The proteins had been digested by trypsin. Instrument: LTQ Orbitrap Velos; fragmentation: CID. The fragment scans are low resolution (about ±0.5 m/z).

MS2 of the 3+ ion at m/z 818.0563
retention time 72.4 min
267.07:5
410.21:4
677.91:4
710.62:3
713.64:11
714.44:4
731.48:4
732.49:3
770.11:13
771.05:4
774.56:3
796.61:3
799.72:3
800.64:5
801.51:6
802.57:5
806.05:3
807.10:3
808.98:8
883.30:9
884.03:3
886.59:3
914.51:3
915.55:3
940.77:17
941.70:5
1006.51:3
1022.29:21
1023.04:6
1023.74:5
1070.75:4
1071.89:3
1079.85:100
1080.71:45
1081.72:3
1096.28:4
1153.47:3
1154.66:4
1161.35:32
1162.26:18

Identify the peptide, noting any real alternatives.
MYDYDILLANTYSDKEQELK (confident, 99%)

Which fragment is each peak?
a(2) = 267.07; b(3) = 410.21; y(11) 2+ = 677.91; y(12) 2+ = 713.64; y(13) 2+ = 770.11; b(6) = 801.51; y(15) 2+ = 883.30; b(7) = 914.51; y(16) 2+ = 940.77; y(17) 2+ = 1022.29; y(18) 2+ = 1079.85; b(19) 2+ = 1153.47; y(19) 2+ = 1161.35